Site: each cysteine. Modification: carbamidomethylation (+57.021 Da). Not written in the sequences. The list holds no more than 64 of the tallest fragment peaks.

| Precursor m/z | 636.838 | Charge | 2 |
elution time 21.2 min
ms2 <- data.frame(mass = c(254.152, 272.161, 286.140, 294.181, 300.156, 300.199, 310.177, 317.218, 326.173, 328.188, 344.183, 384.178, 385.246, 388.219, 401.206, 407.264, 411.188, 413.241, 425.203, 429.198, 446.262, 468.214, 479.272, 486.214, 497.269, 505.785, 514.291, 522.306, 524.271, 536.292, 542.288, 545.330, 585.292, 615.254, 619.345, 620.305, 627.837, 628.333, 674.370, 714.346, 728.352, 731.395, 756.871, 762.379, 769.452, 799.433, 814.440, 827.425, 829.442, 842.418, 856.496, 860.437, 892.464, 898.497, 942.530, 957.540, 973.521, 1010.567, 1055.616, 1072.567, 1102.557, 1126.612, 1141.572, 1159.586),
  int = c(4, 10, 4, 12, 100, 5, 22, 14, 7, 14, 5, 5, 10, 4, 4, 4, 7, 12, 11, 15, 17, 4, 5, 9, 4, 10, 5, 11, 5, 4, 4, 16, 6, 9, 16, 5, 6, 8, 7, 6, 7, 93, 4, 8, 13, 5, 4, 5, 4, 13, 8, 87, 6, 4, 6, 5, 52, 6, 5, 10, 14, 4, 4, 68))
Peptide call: IGELEGEVEAVK
Reliability: near certain
Calculated monoisotopic mass: 1271.6609 Da; Intensity explained: 64%; Cleavages seen: 9 of 11; Organism: Myxococcus xanthus; Measured neutral mass: 1271.661 Da
Fragment assignments:
* 272.161 = a3
* 286.140 = GEV internal
* 300.156 = b3
* 317.218 = y3
* 385.246 = a4
* 413.241 = b4
* 429.198 = GELE internal
* 446.262 = y4
* 514.291 = a5
* 524.271 = b5-H2O
* 542.288 = b5
* 545.330 = y5
* 627.837 = p-H2O 2+
* 674.370 = y6
* 728.352 = b7
* 731.395 = y7
* 860.437 = y8
* 973.521 = y9
* 1102.557 = y10
* 1141.572 = y11-H2O
* 1159.586 = y11

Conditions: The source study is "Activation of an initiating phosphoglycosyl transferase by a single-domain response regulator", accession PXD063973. The analysed material came from Myxococcus xanthus DK 1622. Sample details: strain: DK1622 background; material: cells. Proteins were cut into peptides with trypsin. The measurements used Orbitrap Exploris 480 as the mass spectrometer and HCD for fragmentation.